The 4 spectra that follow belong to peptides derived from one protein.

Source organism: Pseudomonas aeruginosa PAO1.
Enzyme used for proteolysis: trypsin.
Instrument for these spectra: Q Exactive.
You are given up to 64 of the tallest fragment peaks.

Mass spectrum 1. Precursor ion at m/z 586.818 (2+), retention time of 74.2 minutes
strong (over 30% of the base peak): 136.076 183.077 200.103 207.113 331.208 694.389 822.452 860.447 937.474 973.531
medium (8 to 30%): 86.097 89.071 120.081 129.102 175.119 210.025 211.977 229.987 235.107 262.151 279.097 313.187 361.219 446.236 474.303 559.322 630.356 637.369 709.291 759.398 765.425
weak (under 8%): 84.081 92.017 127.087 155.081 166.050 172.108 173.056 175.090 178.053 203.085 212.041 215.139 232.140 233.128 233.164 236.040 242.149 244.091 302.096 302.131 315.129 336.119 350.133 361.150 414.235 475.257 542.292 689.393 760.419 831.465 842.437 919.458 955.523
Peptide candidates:
  AQITEAIDGVR - very high, 99%
Ions assigned: 175.119 (y1+), 331.208 (y3+), 446.236 (y4+), 559.322 (y5+), 630.356 (y6+), 759.398 (y7+), 860.447 (y8+), 973.531 (y9+), 200.103 (b2+), 313.187 (b3+), 414.235 (b4+), 542.292 (y5-NH3+), 955.523 (y9-H2O+), 183.077 (b2-NH3+), 172.108 (a2+), 173.056 (DG internal), 215.139 (IT internal), 242.149 (QI internal), 86.097 (imm(L/I))
Probably mixed in: AYDGAGYLVSR, charge 2, m/z 586.29; its peaks: 235.107 (b2+), 262.151 (y2+), 350.133 (b3+), 361.219 (y3+), 474.303 (y4+), 637.369 (y5+), 694.389 (y6+), 765.425 (y7+), 822.452 (y8+), 937.474 (y9+)

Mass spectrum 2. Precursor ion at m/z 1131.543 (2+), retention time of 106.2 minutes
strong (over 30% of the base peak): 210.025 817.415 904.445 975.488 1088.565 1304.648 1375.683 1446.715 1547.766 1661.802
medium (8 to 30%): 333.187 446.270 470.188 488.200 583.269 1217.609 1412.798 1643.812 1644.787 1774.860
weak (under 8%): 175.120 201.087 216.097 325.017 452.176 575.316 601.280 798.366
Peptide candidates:
  EAADTINTAASEIASGNAELSAR - very high, 99%
Ions assigned: 175.120 (y1+), 333.187 (y3+), 446.270 (y4+), 575.316 (y5+), 817.415 (y8+), 904.445 (y9+), 975.488 (y10+), 1088.565 (y11+), 1217.609 (y12+), 1304.648 (y13+), 1375.683 (y14+), 1446.715 (y15+), 1547.766 (y16+), 1661.802 (y17+), 201.087 (b2+), 488.200 (b5+), 601.280 (b6+), 1643.812 (y17-H2O+), 1644.787 (y17-NH3+), 470.188 (b5-H2O+), 583.269 (b6-H2O+), 798.366 (b8-H2O+), 216.097 (NT internal)

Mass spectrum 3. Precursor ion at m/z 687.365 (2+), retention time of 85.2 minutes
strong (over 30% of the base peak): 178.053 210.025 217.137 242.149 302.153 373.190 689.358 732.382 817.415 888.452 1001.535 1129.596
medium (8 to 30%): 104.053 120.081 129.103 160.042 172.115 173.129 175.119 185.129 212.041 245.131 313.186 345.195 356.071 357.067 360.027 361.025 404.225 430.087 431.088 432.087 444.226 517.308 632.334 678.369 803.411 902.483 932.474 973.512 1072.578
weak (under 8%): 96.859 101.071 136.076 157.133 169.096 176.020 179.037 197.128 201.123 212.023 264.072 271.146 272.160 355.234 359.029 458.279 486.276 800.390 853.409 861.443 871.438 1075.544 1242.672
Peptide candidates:
  MLGALAQGDLTQR - very high, 99%
Ions assigned: 175.119 (y1+), 404.225 (y3+), 517.308 (y4+), 632.334 (y5+), 689.358 (y6+), 817.415 (y7+), 888.452 (y8+), 1001.535 (y9+), 1072.578 (y10+), 1129.596 (y11+), 1242.672 (y12+), 245.131 (b2+), 302.153 (b3+), 373.190 (b4+), 486.276 (b5+), 800.390 (y7-NH3+), 217.137 (a2+), 345.195 (a4+), 458.279 (a5+), 157.133 (AL-CO internal), 185.129 (AL internal), 242.149 (LGA internal), 313.186 (LAQ internal), 355.234 (LGAL internal), 101.071 (imm(Q)), 104.053 (imm(M))

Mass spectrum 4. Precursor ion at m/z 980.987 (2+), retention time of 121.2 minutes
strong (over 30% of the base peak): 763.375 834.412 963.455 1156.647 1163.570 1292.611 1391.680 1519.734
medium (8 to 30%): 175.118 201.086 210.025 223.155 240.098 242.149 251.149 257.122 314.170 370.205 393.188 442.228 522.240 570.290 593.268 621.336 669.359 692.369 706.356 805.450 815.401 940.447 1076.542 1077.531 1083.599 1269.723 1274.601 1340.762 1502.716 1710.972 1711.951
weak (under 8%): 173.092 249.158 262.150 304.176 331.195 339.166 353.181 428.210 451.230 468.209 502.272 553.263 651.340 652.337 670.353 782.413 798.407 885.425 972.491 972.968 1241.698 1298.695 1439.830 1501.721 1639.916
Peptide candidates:
  AELQQVESLEAGLAEMSR - very high, 99%
Ions assigned: 175.118 (y1+), 262.150 (y2+), 393.188 (y3+), 522.240 (y4+), 593.268 (y5+), 706.356 (y6+), 763.375 (y7+), 834.412 (y8+), 963.455 (y9+), 1076.542 (y10+), 1163.570 (y11+), 1292.611 (y12+), 1391.680 (y13+), 1519.734 (y14+), 201.086 (b2+), 314.170 (b3+), 442.228 (b4+), 570.290 (b5+), 669.359 (b6+), 798.407 (b7+), 885.425 (b8+), 1274.601 (y12-H2O+), 1501.721 (y14-H2O+), 1502.716 (y14-NH3+), 815.401 (y15-H2O++), 553.263 (b5-NH3+), 651.340 (b6-H2O+), 173.092 (a2+), 242.149 (LQ internal), 257.122 (QQ internal), 370.205 (LQQ internal)

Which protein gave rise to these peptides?
Methyl-accepting chemotaxis protein McpB (mcpB, Q9I6V6).

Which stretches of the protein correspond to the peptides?
AELQQVESLEAGLAEMSR (60-77), AQITEAIDGVR (142-152), MLGALAQGDLTQR (345-357), EAADTINTAASEIASGNAELSAR (389-411).

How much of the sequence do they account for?
10% coverage, from 65 of 679 residues.